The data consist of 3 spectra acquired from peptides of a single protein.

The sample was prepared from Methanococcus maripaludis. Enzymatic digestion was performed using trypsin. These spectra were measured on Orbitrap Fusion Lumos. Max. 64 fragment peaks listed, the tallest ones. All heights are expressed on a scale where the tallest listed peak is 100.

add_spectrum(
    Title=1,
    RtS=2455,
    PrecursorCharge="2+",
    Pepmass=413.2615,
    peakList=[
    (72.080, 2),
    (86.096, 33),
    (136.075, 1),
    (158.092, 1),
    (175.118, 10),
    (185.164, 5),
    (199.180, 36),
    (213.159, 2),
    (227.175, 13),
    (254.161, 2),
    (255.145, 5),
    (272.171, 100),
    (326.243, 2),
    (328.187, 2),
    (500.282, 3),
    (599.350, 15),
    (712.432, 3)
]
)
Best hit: IIVIDPR
Estimated confidence: confident
Assignments: 175.118 -> y1; 272.171 -> y2; 500.282 -> y4; 599.350 -> y5; 712.432 -> y6; 227.175 -> b2; 326.243 -> b3; 158.092 -> y1-17; 254.161 -> y2-18; 255.145 -> y2-17; 199.180 -> a2; 185.164 -> internal-IV-28; 213.159 -> internal-IV; 328.187 -> internal-VID; 72.080 -> imm(V); 86.096 -> imm(L/I)

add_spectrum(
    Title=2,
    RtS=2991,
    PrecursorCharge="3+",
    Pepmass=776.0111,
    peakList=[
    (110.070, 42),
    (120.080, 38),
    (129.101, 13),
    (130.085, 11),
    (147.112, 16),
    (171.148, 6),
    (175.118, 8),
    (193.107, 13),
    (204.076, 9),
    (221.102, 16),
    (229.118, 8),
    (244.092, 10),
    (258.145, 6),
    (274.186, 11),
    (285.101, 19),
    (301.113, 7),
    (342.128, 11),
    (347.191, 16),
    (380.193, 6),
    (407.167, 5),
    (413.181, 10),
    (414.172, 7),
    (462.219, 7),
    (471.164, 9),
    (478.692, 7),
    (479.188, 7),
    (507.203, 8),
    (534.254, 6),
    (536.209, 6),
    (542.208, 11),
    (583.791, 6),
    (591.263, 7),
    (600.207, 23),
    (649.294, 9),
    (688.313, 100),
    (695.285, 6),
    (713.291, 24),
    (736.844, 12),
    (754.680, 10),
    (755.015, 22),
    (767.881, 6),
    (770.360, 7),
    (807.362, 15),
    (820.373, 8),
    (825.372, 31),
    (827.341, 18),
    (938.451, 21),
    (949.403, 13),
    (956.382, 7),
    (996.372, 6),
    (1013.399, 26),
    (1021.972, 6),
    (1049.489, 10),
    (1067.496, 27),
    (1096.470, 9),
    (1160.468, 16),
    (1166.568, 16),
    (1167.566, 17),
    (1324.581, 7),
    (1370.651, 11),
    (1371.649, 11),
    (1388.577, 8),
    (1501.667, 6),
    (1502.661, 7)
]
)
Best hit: HM(+15.99)ADEINEGFVEIHPEDAEK
Estimated confidence: confident
Assignments: 147.112 -> y1; 347.191 -> y3; 462.219 -> y4; 591.263 -> y5; 688.313 -> y6; 825.372 -> y7; 938.451 -> y8; 1067.496 -> y9; 534.254 -> y9^2+; 1166.568 -> y10; 583.791 -> y10^2+; 1370.651 -> y12; 285.101 -> b2; 471.164 -> b4; 600.207 -> b5; 713.291 -> b6; 827.341 -> b7; 414.172 -> b7^2+; 956.382 -> b8; 478.692 -> b8^2+; 1013.399 -> b9; 507.203 -> b9^2+; 1160.468 -> b10; 1388.577 -> b12; 1501.667 -> b13; 129.101 -> y1-18; 130.085 -> y1-17; 258.145 -> y2-18; 1049.489 -> y9-18; 221.102 -> b2-64; 407.167 -> b4-64; 536.209 -> b5-64; 649.294 -> b6-64; 695.285 -> b6-18; 949.403 -> b9-64; 996.372 -> b9-17; 1096.470 -> b10-64; 1324.581 -> b12-64; 754.680 -> precursor-64^3+; 229.118 -> internal-VE; 244.092 -> internal-NE; 301.113 -> internal-NEG; 342.128 -> internal-PED; 380.193 -> internal-EIH; 479.188 -> internal-HPED; 542.208 -> internal-PEDAE; 110.070 -> imm(H); 120.080 -> imm(F); 755.015 -> precursor-64^3+ M+1; 1167.566 -> y10 M+1; 1371.649 -> y12 M+1; 1502.661 -> b13 M+1

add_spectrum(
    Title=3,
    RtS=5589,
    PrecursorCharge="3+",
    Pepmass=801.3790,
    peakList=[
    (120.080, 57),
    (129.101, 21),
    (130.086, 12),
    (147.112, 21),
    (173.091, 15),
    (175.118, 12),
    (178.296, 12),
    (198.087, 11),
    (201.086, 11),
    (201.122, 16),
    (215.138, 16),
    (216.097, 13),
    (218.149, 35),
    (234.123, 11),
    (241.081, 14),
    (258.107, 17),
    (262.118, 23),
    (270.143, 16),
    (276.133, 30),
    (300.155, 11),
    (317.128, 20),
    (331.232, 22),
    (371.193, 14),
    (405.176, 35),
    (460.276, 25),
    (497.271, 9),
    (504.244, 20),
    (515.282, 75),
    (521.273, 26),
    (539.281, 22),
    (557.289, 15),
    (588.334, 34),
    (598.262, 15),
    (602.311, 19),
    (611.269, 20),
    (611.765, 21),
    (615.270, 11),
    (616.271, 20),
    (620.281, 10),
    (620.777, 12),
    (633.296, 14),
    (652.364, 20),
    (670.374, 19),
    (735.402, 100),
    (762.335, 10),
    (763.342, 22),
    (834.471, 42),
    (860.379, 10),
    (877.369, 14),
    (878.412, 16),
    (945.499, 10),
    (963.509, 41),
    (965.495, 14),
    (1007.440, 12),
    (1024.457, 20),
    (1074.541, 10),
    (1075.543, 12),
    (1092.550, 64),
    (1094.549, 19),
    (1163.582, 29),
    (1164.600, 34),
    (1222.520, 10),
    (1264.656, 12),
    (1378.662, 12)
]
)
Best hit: MGQGELFNFNTAEEVFQEIAK
Estimated confidence: confident
Assignments: 147.112 -> y1; 218.149 -> y2; 331.232 -> y3; 460.276 -> y4; 588.334 -> y5; 735.402 -> y6; 834.471 -> y7; 963.509 -> y8; 1092.550 -> y9; 1163.582 -> y10; 1264.656 -> y11; 1378.662 -> y12; 317.128 -> b3; 616.271 -> b6; 763.342 -> b7; 1024.457 -> b9; 129.101 -> y1-18; 130.086 -> y1-17; 201.122 -> y2-17; 945.499 -> y8-18; 1074.541 -> y9-18; 1075.543 -> y9-17; 598.262 -> b6-18; 1007.440 -> b9-17; 1222.520 -> b11-17; 173.091 -> internal-TA; 198.087 -> internal-NT-18; 201.086 -> internal-AE; 216.097 -> internal-NT; 234.123 -> internal-FN-28; 258.107 -> internal-QE; 262.118 -> internal-FN; 276.133 -> internal-FQ; 300.155 -> internal-GEL; 371.193 -> internal-QEI; 405.176 -> internal-FQE; 504.244 -> internal-ELFN; 120.080 -> imm(F)

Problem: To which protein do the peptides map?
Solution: F420-dependent formate dehydrogenase 1 subunit alpha (fdhA1, Q6LXQ1).

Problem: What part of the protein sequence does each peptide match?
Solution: IIVIDPR (190-196), MGQGELFNFNTAEEVFQEIAK (477-497), HMADEINEGFVEIHPEDAEK (584-603).

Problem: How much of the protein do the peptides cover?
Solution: Sequence coverage: 48/674 residues, 7%.